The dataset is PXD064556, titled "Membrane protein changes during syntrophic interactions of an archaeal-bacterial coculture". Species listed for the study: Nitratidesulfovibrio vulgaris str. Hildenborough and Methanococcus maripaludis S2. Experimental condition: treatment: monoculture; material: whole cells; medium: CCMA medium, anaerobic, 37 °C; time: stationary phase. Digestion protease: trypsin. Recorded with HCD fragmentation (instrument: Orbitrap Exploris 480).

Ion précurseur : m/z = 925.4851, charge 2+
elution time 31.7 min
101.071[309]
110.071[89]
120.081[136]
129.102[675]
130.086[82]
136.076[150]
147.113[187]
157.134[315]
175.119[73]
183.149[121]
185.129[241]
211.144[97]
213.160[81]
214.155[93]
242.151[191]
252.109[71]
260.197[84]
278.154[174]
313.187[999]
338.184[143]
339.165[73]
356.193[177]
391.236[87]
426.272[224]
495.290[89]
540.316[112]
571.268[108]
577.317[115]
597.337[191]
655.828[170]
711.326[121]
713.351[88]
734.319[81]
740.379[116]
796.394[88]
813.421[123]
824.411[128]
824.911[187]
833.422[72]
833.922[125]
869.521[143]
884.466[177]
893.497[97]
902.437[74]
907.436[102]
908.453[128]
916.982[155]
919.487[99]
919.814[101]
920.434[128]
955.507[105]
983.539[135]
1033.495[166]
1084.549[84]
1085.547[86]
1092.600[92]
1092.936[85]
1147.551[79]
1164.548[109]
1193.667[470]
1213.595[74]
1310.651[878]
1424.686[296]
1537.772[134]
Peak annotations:
101.071	Imm-Q
129.102	y1-H2O
130.086	y1-NH3
136.076	Imm-Y
147.113	y1
157.134	a2
185.129	b2
214.155	int(IQ-CO)
242.151	int(IQ)
278.154	y2
313.187	b3
356.193	int(QLN)
391.236	y3
426.272	b4
540.316	b5
577.317	y4
655.828	y10^2
740.379	y5
824.411	y13-H2O^2
824.911	y13-NH3^2
833.422	y13^2
833.922	y13^2 13C
955.507	y7
1084.549	y8
1085.547	y8 13C
1213.595	y9
1310.651	y10
1424.686	y11
1537.772	y12
Candidate sequences: {"AIQLNPEESKYWLMK": "99%"}
Elemental formula: C85H132N20O24S | Bonds covered: 12 of 14 | From protein: TPR repeat (MMP1143, Q6LY49) | Residues: 54-68